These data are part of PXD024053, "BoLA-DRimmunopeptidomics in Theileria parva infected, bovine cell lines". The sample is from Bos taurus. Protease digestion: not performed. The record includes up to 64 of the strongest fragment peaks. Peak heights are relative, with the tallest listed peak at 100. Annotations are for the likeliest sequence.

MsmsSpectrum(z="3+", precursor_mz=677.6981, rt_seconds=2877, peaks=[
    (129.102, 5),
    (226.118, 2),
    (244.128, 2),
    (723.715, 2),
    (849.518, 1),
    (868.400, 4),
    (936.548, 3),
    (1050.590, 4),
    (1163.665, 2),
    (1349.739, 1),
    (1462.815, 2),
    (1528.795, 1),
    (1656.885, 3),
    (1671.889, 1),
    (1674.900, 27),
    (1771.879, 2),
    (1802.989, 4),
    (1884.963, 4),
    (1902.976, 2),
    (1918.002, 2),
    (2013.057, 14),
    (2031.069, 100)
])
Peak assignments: 849.518 is y7 | 936.548 is y8 +S | 1050.590 is y9 +N | 1163.665 is y10 +I | 1349.739 is y12 +GE | 1462.815 is y13 +L | 1674.900 is y15 +PD | 1802.989 is y16 +K | 1918.002 is y17 +D | 868.400 is b8 | 1771.879 is b16 | 1884.963 is b17 +L | 129.102 is y1-H2O | 1656.885 is y15-H2O | 2031.069 is parent
Suggested sequence: [+42.0106]-ADKPDLGEINSFDKAKLK
Posterior probability: 0.99
Other candidates: none close
PTMs: acetylation on the N-terminus; Precursor error: +2.0 ppm; Intensity explained: 87%; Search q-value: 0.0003; Source protein: Thymosin beta-10 (TMSB10, P21752); Location: 2-19; Measured neutral mass: 2030.072 Da